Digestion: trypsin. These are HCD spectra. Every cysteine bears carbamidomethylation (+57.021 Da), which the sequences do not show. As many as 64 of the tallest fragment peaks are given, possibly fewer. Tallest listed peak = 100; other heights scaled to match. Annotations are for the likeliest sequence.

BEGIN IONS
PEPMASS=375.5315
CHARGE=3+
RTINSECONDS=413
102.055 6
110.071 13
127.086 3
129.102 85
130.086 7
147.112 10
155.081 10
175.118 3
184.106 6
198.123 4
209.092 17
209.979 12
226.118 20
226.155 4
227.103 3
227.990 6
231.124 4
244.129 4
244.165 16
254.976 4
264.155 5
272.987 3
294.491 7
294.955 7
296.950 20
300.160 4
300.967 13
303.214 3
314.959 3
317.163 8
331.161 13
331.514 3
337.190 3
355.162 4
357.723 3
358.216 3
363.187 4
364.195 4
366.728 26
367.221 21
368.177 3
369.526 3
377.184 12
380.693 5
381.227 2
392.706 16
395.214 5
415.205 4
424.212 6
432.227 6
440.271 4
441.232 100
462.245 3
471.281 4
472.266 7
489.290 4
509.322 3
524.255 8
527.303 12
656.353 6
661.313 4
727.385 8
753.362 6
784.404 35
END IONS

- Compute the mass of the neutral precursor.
  1123.573 Da, i.e. (m/z − 1.00728) × 3.

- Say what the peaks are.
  {"147.112": "y1 +K", "303.214": "y2 +R", "440.271": "y3 +H", "527.303": "y4 +S", "264.155": "y4^2", "727.385": "y6 +AE", "364.195": "y6^2", "784.404": "y7 +G", "392.706": "y7^2", "441.232": "y8^2 +P", "294.491": "y8^3", "337.190": "y9^3 +K", "244.129": "b2 +DK", "129.102": "y1-H2O", "130.086": "y1-NH3", "432.227": "y8-H2O^2", "226.118": "b2-H2O", "227.103": "b2-NH3", "369.526": "p-H2O^3", "355.162": "int PGAE", "102.055": "immonium E", "110.071": "immonium H"}

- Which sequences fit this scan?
  DKPGAESHRK
Certainty: confident, 99%